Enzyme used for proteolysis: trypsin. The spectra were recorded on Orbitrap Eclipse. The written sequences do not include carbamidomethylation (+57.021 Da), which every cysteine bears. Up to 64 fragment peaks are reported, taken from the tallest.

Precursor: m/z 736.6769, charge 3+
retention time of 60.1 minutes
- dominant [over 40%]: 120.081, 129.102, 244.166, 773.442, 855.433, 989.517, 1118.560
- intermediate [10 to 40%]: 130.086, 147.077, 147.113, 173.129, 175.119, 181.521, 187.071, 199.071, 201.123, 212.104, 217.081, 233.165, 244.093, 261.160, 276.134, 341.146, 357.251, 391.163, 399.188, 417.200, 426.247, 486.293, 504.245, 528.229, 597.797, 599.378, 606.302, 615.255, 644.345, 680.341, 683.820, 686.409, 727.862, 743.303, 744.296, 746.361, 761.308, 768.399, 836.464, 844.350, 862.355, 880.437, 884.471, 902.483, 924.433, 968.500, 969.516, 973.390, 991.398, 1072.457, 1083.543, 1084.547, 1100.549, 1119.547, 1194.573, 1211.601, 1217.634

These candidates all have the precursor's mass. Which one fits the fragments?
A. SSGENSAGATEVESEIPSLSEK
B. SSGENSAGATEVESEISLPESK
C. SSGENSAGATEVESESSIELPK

C
Ion types: b and y; matched: 10 for A, 10 for B and 14 for C.

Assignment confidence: secure, 99%
Fragment matches: 129.102 (y_1-H2O) | 130.086 (y_1-NH3) | 147.077 (a_2) | 147.113 (y_1) | 173.129 (internal-SI-CO) | 187.071 (internal-GE) | 199.071 (internal-ES-H2O) | 201.123 (internal-SI) | 217.081 (internal-ES) | 244.093 (internal-EN) | 244.166 (y_2) | 357.251 (y_3) | 417.200 (internal-ESSI) | 486.293 (y_4) | 599.378 (y_5) | 686.409 (y_6) | 743.303 (b_9-H2O) | 761.308 (b_9) | 773.442 (y_7) | 844.350 (b_10-H2O) | 862.355 (b_10) | 884.471 (y_8-H2O) | 902.483 (y_8) | 973.390 (b_11-H2O) | 989.517 (y_9) | 991.398 (b_11) | 1072.457 (b_12-H2O) | 1100.549 (y_10-H2O) | 1118.560 (y_10) | 1217.634 (y_11)